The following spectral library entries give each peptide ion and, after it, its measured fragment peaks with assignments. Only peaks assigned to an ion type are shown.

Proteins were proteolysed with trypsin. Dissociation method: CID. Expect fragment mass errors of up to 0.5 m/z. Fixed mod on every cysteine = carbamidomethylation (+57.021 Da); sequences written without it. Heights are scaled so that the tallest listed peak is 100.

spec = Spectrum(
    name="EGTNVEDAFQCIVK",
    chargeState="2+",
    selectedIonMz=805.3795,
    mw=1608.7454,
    peak_mz=np.array([483.16,501.29,519.25,612.30,630.30,647.32,712.30,745.32,788.29,794.31,796.49,865.52,963.50,980.47,981.43,1091.41,1109.50,1110.52,1208.54]),
    intensity=np.array([43.0,11.7,29.6,12.8,22.3,27.1,13.9,12.5,29.7,37.7,39.5,28.5,16.8,49.1,22.2,10.5,100.0,40.5,19.1]),
    assignment=["b5-H2O","b5 or y4-H2O","y4","b6-H2O","b6 or y5-NH3","y5","y12++","b7","a8","y6","parent-H2O++","y7","b9 or y8-NH3","y8","y8 iso1","b10","y9","y9 iso1","y10"]
)
Confidence: confident

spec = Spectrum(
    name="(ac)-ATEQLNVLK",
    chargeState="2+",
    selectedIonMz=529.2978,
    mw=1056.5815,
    peak_mz=np.array([260.17,359.18,473.29,520.48,585.21,714.43,798.41,799.42,843.42,911.46,912.49]),
    intensity=np.array([7.7,6.3,28.4,100.0,14.8,7.0,19.2,5.2,4.4,20.7,5.7]),
    assignment=["y2","y3","y4","parent-H2O++","b5","y6","b7","b7 iso1","y7","b8","b8 iso1"]
)
Confidence: confident

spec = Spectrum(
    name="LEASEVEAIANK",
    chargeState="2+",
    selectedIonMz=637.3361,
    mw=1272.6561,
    peak_mz=np.array([243.07,332.20,445.21,516.33,530.24,611.34,628.07,645.34,744.42,829.41,942.49,960.52,1013.49,1031.49,1032.48]),
    intensity=np.array([17.0,27.4,12.5,17.6,11.5,34.2,100.0,18.1,20.4,16.1,25.5,21.5,10.9,55.4,21.9]),
    assignment=["b2","y3","y4","y5","b5","b6-H2O","parent-H2O++","y6","y7","b8","b9","y9","b10","y10","y10 iso1"]
)
Confidence: confident